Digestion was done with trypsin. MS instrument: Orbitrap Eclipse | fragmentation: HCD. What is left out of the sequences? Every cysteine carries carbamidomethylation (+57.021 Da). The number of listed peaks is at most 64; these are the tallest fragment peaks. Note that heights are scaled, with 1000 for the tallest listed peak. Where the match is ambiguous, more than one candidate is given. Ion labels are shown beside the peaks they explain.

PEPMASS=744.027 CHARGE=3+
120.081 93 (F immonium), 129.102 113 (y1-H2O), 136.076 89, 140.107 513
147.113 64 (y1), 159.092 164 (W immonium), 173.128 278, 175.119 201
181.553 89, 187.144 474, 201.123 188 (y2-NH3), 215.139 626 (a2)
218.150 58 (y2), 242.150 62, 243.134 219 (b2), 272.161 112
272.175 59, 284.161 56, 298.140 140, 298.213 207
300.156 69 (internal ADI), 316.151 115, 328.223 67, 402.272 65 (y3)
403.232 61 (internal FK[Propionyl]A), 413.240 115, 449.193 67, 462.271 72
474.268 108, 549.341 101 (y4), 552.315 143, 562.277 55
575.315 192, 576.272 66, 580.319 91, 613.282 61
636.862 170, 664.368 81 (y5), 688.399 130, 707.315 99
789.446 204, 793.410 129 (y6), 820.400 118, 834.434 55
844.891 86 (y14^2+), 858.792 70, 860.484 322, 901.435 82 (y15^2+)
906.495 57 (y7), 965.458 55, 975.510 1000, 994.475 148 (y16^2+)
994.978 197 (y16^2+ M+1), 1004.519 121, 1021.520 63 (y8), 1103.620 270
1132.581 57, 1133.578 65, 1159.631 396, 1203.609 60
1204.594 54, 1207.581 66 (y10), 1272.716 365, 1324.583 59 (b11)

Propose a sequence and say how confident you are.
IEWLESHQDADIEDFK[Propionyl]AK - high, 90%

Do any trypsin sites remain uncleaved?
None.